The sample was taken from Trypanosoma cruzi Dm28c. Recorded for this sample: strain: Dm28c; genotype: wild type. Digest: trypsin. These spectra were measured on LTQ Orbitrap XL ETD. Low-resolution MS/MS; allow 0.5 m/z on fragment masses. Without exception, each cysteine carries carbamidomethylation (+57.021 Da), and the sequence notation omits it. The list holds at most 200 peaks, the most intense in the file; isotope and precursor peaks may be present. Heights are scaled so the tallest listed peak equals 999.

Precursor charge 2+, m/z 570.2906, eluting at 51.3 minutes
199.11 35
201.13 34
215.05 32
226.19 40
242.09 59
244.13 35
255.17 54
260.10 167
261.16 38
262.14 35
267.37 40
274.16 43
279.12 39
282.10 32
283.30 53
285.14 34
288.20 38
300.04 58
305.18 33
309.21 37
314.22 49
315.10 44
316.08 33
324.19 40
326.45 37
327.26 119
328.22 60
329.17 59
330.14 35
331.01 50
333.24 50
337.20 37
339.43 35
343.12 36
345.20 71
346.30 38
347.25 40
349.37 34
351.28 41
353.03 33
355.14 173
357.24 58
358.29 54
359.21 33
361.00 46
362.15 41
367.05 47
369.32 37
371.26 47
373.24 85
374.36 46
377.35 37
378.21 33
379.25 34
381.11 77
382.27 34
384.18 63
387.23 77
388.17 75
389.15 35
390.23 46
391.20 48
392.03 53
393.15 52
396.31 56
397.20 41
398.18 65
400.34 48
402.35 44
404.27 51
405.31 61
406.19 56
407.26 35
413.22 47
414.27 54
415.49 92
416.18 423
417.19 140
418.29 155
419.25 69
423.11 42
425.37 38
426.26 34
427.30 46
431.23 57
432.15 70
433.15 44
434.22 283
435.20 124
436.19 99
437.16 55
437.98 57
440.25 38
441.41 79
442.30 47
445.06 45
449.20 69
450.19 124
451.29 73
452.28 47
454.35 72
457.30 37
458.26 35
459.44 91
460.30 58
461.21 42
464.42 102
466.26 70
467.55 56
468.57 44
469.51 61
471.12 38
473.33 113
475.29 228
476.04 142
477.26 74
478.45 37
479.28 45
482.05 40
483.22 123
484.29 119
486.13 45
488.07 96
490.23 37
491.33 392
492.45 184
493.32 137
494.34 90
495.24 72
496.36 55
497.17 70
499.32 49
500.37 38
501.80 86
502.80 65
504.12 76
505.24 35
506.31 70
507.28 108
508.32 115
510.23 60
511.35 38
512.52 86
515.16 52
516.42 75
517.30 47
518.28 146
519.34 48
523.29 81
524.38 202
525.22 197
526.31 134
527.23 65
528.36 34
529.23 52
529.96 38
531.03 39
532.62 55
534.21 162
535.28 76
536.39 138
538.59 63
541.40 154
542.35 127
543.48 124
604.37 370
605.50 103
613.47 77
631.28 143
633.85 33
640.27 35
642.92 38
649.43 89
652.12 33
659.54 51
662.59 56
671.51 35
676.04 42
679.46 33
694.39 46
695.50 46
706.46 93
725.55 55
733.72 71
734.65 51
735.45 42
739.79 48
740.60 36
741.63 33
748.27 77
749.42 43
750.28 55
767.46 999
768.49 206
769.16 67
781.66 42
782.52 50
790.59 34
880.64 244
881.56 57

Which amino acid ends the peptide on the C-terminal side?
K, lysine.

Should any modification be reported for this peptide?
No modification to report.

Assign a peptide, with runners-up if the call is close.
DGSIYIGTWK
Match probability: 0.99
Lower-ranked matches: n/a

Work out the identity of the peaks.
y6 767.46; y3-H2O 416.18; y4 491.33; y5 604.37; y3 434.22; y7 880.64; y6 isotope 768.49; b4-H2O 355.14; b3 260.10; b5-H2O 518.28; b6-H2O 631.28; y3-H2O isotope 417.19; b5 536.39; a5 508.32; y4-H2O 473.33; y5 isotope 605.50; b7 706.46; b6 649.43; b4 373.24; b3-H2O 242.09; y7 isotope 881.56; y2 333.24; b5-H2O isotope 519.34

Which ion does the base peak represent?
The ion observed at m/z 767.46 is y6. It represents the last 6 residues (YIGTWK), charge 1+.

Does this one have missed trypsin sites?
Zero missed sites.

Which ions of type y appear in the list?
y2, y3, y4, y5, y6 and y7.

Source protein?
MORN repeat-containing protein 1 (TCDM_02092, V5BX28), residues 223 to 232.